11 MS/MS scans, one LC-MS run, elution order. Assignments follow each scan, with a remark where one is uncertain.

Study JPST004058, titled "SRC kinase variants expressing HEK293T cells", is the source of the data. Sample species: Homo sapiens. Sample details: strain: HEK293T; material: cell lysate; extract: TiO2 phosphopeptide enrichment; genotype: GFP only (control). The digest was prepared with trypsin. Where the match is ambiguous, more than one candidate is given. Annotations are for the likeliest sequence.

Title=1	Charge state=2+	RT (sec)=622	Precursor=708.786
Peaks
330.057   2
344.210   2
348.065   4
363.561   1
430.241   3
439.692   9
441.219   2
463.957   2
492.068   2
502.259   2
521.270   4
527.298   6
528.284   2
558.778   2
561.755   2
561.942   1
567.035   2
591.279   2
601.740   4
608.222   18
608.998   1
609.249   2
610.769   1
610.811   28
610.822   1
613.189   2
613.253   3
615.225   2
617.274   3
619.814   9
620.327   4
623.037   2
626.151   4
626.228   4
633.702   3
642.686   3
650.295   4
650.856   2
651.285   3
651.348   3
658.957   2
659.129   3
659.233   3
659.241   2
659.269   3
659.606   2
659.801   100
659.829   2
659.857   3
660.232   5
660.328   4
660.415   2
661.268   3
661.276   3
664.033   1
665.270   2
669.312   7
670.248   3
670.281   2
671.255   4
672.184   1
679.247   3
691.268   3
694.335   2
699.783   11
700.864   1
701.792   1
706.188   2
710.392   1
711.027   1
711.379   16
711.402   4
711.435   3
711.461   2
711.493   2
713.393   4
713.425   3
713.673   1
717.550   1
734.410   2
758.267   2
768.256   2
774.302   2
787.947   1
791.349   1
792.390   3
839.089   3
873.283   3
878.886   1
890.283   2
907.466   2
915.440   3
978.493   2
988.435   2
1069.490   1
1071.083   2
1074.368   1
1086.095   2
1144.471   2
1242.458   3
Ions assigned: {"430.24": "y4", "439.69": "y8++", "441.22": "b4-H3PO4", "527.30": "y5", "608.22": "b5-H3PO4", "659.80": "precursor-H3PO4++", "699.78": "precursor-H2O++", "711.38": "y7", "890.28": "b7", "988.44": "y9-H2O", "1074.37": "b9", "1144.47": "b11-H3PO4", "1242.46": "b11"}
Interpretation: S[+79.9663]RSQS[+79.9663]PSPSPAR (prob. 0.50); else SRS[+79.9663]QS[+79.9663]PSPSPAR (prob. 0.45)
Protein: CLK4-associating serine/arginine rich protein (CLASRP, Q8N2M8) | Precursor neutral mass: 1415.557 Da

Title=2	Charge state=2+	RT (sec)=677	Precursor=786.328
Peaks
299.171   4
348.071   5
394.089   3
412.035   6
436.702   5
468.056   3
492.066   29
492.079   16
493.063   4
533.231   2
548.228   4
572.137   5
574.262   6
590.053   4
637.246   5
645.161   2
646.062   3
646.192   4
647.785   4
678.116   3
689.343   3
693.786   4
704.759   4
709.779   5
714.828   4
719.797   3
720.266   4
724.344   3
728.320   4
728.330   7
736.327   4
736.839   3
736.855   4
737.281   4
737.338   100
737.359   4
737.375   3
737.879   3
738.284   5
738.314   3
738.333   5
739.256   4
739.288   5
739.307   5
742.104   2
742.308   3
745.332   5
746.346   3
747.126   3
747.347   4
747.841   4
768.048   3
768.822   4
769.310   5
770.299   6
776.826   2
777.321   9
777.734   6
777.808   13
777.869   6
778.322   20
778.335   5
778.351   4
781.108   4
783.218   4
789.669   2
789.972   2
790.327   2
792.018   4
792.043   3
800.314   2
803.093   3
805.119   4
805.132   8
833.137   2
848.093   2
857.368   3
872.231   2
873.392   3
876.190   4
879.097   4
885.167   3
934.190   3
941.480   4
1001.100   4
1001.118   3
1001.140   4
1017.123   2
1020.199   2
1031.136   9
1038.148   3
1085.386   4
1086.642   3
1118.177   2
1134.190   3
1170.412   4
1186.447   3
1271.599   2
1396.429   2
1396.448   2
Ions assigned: {"299.17": "b3", "436.70": "y7-H3PO4++", "533.23": "y4", "637.25": "y10++", "693.79": "y11++", "737.34": "precursor-H3PO4++", "777.32": "precursor-H2O++", "777.81": "precursor-NH3++", "1186.45": "y9"}
Interpretation: NALSSENS[+79.9663]RDENR (prob. 0.85); else NALSS[+79.9663]ENSRDENR (prob. 0.10)
Modifications: phosphorylation on S8 | Chemical formula: C56H95N22O29P | Cleavages seen: 4 of 12 | Protein: Isoform 1c of Oxysterol-binding protein-related protein 3 (OSBPL3, Q9H4L5-3) | Precursor neutral mass: 1570.641 Da | Order not shown by the fragments: N1-A2, S5-R9, D10-R13

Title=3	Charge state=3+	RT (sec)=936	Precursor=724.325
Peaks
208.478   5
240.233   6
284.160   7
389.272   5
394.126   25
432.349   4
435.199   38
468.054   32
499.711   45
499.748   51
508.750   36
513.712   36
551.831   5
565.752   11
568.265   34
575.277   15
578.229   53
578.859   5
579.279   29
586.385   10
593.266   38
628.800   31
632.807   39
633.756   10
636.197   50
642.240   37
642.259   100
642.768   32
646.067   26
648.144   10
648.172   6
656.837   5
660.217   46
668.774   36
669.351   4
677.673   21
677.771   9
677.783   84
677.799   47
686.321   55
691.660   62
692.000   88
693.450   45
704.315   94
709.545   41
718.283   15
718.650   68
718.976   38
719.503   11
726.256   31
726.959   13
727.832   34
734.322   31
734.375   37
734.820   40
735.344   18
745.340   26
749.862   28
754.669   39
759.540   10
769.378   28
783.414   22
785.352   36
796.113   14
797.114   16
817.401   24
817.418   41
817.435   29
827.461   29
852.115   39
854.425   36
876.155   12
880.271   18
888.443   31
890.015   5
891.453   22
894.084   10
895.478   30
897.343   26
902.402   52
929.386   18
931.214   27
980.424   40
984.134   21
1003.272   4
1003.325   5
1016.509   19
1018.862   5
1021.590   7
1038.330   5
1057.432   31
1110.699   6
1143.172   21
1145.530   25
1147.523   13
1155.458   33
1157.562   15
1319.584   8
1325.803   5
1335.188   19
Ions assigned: {"499.75": "y9-H2O++", "508.75": "y9++", "513.71": "b8++", "575.28": "y5", "578.23": "b9++", "593.27": "b10-H3PO4++", "628.80": "b11-H3PO4++", "633.76": "b10-NH3++", "642.26": "b10++", "668.77": "b11-H2O++", "677.78": "b11++", "686.32": "y6-H2O", "691.66": "precursor-H3PO4+++", "692.00": "precursor-H3PO4+++ 13C", "704.32": "y6", "718.65": "precursor-NH3+++", "734.32": "b12++", "734.82": "b12++ 13C", "749.86": "b13-H3PO4++", "817.40": "y7", "888.44": "y8", "1016.51": "y9", "1145.53": "y10", "1155.46": "b9"}
Interpretation: KKEENS[+79.9663]TEEQALEDQNAK (prob. 0.70); else KKEENST[+79.9663]EEQALEDQNAK (prob. 0.20)
Protein: Something about silencing protein 10 (UTP3, Q9NQZ2) | Precursor neutral mass: 2169.953 Da

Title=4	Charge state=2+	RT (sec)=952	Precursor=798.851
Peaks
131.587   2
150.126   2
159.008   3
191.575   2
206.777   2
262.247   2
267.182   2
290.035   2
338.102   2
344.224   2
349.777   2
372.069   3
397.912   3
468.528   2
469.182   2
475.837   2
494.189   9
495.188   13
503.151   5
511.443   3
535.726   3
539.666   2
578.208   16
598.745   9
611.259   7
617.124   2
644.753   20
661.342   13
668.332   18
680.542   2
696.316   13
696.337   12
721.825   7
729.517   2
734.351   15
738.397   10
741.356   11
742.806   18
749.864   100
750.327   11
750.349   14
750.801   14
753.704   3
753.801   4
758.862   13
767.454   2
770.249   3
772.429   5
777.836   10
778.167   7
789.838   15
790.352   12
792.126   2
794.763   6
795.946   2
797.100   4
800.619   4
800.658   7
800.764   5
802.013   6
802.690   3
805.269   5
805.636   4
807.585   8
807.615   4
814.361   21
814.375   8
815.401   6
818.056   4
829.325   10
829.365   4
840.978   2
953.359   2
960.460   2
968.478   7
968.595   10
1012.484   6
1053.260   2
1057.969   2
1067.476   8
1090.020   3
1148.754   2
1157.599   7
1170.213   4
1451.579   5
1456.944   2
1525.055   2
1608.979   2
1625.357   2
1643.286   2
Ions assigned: {"611.26": "b6-H2O", "696.32": "y5", "749.86": "precursor-H3PO4++", "789.84": "precursor-H2O++", "814.36": "b8", "1067.48": "y9", "1157.60": "y11-H3PO4"}
Interpretation: [-17.0265]-QTETSVNASRS[+79.9663]PEK (prob. 0.70); else [-17.0265]-QTETSVNAS[+79.9663]RSPEK (prob. 0.20)
Protein: M-phase phosphoprotein 9 (MPHOSPH9, Q99550) | Precursor neutral mass: 1595.687 Da

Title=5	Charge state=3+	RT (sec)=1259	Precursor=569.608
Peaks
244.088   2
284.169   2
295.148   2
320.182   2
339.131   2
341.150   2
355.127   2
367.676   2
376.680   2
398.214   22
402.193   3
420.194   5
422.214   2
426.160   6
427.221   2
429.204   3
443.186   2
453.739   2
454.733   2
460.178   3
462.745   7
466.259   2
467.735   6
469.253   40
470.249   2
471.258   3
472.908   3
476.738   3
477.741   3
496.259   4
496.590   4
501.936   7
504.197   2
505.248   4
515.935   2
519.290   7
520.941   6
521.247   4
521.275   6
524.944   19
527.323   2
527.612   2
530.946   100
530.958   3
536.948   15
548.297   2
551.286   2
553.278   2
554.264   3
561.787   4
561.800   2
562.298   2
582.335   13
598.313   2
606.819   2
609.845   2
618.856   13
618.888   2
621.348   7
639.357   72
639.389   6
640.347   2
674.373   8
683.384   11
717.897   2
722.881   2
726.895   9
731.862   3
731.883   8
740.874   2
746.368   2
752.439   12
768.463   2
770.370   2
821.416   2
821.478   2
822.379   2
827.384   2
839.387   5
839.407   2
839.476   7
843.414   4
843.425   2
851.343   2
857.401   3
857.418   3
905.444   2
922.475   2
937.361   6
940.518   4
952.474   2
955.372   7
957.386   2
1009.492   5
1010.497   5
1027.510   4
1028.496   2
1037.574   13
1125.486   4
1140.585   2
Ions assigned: {"284.17": "y2", "320.18": "y7++", "398.21": "y4", "426.16": "b8-NH3++", "429.20": "b9-H3PO4++", "469.25": "y5", "519.29": "y11++", "536.95": "precursor-H3PO4+++", "582.34": "y6", "609.85": "y13-H2O++", "618.86": "y13++", "639.36": "y7", "674.37": "y14-H2O++", "683.38": "y14++", "717.90": "y15-H2O++", "726.90": "y15++", "731.86": "b16-H3PO4++", "752.44": "y8", "770.37": "b8-H3PO4", "839.48": "y9", "857.40": "b9-H3PO4", "937.36": "b9-H2O", "940.52": "y10", "955.37": "b9", "1027.51": "b11-H3PO4", "1037.57": "y11", "1125.49": "b11", "1140.59": "b12-H3PO4"}
Interpretation: S[+79.9663]SSEAKPTSLGLAGGHK (prob. 0.55); else SS[+79.9663]SEAKPTSLGLAGGHK (prob. 0.40); else SSS[+79.9663]EAKPTSLGLAGGHK (prob. 0.05)
Protein: Protein capicua homolog (CIC, Q96RK0) | Precursor neutral mass: 1705.802 Da

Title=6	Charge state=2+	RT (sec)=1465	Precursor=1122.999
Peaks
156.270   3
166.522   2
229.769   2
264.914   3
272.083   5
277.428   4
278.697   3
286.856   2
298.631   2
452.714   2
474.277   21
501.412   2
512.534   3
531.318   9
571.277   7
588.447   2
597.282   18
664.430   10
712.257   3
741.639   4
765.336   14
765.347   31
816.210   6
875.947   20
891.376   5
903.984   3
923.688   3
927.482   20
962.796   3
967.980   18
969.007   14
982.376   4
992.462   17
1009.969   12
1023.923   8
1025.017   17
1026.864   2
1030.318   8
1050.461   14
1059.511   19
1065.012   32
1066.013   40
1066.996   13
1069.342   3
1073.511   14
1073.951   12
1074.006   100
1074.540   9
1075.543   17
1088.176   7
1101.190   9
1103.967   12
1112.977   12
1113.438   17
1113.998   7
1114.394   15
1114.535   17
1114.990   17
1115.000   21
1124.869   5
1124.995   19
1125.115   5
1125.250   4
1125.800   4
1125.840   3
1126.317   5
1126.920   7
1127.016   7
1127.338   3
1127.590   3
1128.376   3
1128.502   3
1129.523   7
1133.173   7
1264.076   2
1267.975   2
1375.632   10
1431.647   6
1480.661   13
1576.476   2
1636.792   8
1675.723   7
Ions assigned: {"765.34": "b7", "1074.01": "precursor-H3PO4++", "1114.00": "precursor-H2O++", "1375.63": "b13", "1480.66": "y14", "1636.79": "y15", "1675.72": "b17-H3PO4"}
Interpretation: GSS[+79.9663]PSIRPIQGSQGSSS[+79.9663]PVEK (prob. 0.25); else GS[+79.9663]SPSIRPIQGSQGSSS[+79.9663]PVEK (prob. 0.10); else GSSPS[+79.9663]IRPIQGSQGSSS[+79.9663]PVEK (prob. 0.05); else GSS[+79.9663]PSIRPIQGSQGSS[+79.9663]SPVEK (prob. 0.05)
Precursor neutral mass: 2243.983 Da

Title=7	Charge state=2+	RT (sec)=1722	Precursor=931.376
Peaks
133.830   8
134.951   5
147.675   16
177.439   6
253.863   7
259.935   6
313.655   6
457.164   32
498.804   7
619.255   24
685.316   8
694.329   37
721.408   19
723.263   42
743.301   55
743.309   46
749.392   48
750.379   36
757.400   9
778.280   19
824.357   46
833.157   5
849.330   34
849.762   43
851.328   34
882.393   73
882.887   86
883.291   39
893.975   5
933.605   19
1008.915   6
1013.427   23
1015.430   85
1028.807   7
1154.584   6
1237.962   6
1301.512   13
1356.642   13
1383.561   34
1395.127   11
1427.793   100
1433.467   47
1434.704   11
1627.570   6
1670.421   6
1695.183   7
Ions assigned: {"457.16": "b4-NH3", "694.33": "y14-H3PO4++", "743.31": "y14++", "749.39": "y7", "778.28": "b7", "849.33": "b8", "882.39": "precursor-H3PO4++", "882.89": "precursor-H3PO4++ 13C", "1013.43": "y9", "1301.51": "y12"}
Interpretation: FNDPSGC[+57.0215]APS[+79.9663]PGAYDVK (prob. 0.90)
Modifications: carbamidomethylation on C7 and phosphorylation on S10 | Chemical formula: C77H113N20O30PS | Cleavages seen: 5 of 16 | Protein: Hyaluronan mediated motility receptor (HMMR, O75330) | Precursor neutral mass: 1860.737 Da | Order not shown by the fragments: F1-D3, P4-S5, G6-C7, P9-S10, P11-K17

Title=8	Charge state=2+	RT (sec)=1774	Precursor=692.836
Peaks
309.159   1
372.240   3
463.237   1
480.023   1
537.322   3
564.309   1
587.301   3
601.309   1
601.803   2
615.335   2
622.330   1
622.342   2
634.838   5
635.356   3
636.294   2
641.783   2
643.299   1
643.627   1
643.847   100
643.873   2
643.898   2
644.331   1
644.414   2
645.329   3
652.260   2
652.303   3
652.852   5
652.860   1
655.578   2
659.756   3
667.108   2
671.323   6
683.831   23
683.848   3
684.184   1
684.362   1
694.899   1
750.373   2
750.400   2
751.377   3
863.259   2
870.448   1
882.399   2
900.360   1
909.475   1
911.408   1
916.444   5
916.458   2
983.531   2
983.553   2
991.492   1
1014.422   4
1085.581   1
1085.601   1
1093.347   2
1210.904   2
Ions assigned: {"537.32": "b5-H3PO4", "564.31": "y4", "587.30": "y10-H3PO4++", "636.29": "y10++", "643.85": "precursor-H3PO4++", "683.83": "precursor-H2O++", "750.37": "y6", "870.45": "b8-H3PO4", "900.36": "y7-NH3", "916.46": "y8-H3PO4", "983.53": "b9-H3PO4", "1014.42": "y8"}
Interpretation: IRTPS[+79.9663]GEFLER (prob. 0.85); else IRT[+79.9663]PSGEFLER (prob. 0.10)
Modifications: phosphorylation on S5 | Chemical formula: C57H94N17O21P | Cleavages seen: 4 of 10 | Protein: FAS-associated factor 1 (FAF1, Q9UNN5) | Precursor neutral mass: 1383.657 Da | Order not shown by the fragments: R2-T3, P4-S5, G6-E7, F8-R11

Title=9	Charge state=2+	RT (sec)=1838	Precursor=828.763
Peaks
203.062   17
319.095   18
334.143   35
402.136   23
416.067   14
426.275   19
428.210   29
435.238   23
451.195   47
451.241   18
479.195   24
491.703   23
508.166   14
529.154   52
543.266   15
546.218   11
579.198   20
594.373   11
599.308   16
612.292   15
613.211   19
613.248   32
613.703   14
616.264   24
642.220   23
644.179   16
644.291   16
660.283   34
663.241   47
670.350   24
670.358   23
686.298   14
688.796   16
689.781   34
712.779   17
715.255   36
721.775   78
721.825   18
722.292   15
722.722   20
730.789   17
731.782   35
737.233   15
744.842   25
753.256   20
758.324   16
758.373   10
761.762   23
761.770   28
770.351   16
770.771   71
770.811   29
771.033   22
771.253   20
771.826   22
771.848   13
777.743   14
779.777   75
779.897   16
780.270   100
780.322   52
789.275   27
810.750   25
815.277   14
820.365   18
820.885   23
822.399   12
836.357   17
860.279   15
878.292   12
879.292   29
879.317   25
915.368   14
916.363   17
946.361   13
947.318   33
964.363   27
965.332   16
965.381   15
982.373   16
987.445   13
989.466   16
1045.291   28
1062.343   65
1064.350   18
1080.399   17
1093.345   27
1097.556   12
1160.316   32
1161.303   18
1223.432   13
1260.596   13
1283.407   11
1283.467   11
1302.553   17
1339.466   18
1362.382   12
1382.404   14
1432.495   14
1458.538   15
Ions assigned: {"334.14": "b3", "416.07": "y3", "479.20": "b4-H2O", "529.15": "y4", "613.21": "y10-H3PO4++", "644.18": "y5", "715.26": "y12-H3PO4++", "779.78": "precursor-H3PO4++", "780.32": "y7-H3PO4", "860.28": "y7-H2O", "878.29": "y7", "915.37": "b8-H3PO4", "947.32": "y8-H3PO4", "1045.29": "y8", "1062.34": "y9-H3PO4", "1160.32": "y9", "1223.43": "b10-H2O", "1362.38": "y11-H2O"}
Interpretation: EFGYDS[+79.9663]PHDLDS[+79.9663]D (prob. 0.99)
Modifications: phosphorylation on S6 and phosphorylation on S12 | Chemical formula: C64H87N15O33P2 | Cleavages seen: 7 of 12 | Protein: Probable RNA polymerase II nuclear localization protein SLC7A6OS (SLC7A6OS, Q96CW6) | Precursor neutral mass: 1655.511 Da | Order not shown by the fragments: E1-G3, P7-H8, D11-D13

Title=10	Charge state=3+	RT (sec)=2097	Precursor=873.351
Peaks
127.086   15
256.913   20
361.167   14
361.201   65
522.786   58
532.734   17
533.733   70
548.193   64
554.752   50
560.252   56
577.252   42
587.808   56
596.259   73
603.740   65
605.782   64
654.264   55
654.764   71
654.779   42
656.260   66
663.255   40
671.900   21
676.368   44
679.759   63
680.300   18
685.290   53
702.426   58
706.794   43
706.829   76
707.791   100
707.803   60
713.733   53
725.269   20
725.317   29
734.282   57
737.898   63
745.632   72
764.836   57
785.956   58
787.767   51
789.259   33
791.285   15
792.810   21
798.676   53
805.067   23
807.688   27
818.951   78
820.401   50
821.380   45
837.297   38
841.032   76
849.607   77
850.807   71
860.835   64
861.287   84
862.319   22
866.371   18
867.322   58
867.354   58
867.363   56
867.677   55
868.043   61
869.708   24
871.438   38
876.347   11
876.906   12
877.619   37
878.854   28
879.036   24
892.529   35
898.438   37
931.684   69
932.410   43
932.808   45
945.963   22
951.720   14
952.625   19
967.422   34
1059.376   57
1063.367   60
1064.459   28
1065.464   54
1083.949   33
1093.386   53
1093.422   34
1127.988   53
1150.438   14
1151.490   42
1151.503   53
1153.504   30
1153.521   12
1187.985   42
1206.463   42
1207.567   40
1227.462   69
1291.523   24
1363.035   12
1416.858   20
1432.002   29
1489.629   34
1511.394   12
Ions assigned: {"532.73": "y10++", "554.75": "b10-H3PO4++", "603.74": "b10++", "654.26": "b11++", "654.76": "b11++ 13C", "656.26": "y12++", "685.29": "b12-H3PO4++", "706.79": "y13++", "725.27": "b12-H2O++", "734.28": "b12++", "866.37": "y8", "867.35": "precursor-H2O+++", "867.68": "precursor-NH3+++", "967.42": "y9", "1064.46": "y10", "1093.39": "b9", "1150.44": "b20++", "1151.50": "y11", "1206.46": "b10"}
Interpretation: S[+79.9663]LSKSDS[+79.9663]DLLTC[+57.0215]SPTEDATMGSR (prob. 0.30); else S[+79.9663]LSKS[+79.9663]DSDLLTC[+57.0215]SPTEDATMGSR (prob. 0.20); else S[+79.9663]LS[+79.9663]KSDSDLLTC[+57.0215]SPTEDATMGSR (prob. 0.20); else SLSKS[+79.9663]DS[+79.9663]DLLTC[+57.0215]SPTEDATMGSR (prob. 0.05)
Precursor neutral mass: 2617.031 Da

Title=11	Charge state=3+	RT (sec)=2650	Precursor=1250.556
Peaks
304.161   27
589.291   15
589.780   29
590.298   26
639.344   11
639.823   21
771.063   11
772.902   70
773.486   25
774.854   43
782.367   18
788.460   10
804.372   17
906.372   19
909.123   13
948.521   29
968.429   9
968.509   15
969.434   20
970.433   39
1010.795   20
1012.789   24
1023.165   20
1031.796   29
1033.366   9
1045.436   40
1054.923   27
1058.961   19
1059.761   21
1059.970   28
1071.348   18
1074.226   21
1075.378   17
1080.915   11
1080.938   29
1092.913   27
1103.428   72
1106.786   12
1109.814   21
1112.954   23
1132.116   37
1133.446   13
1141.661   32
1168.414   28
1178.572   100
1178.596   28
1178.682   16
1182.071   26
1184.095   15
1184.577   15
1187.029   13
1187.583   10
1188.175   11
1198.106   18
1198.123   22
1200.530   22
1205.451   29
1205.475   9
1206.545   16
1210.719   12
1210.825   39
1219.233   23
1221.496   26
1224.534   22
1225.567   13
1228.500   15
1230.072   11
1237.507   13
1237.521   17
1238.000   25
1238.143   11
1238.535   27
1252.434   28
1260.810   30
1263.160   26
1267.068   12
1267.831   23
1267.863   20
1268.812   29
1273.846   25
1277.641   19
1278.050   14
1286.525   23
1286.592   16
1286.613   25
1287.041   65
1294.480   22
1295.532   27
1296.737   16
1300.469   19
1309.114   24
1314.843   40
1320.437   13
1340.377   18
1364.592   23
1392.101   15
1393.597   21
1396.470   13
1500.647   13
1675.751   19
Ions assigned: {"304.16": "y2", "589.29": "y5", "589.78": "y10++", "772.90": "y14++", "782.37": "b7", "968.43": "b9", "1178.57": "y10", "1206.55": "b12-NH3", "1277.64": "y11"}
Interpretation: QEQAPVEDAGPTGANEDDS[+79.9663]DVPAVVPLSEYDAVER (prob. 0.30); else QEQAPVEDAGPT[+79.9663]GANEDDSDVPAVVPLSEYDAVER (prob. 0.30)
Precursor neutral mass: 3748.646 Da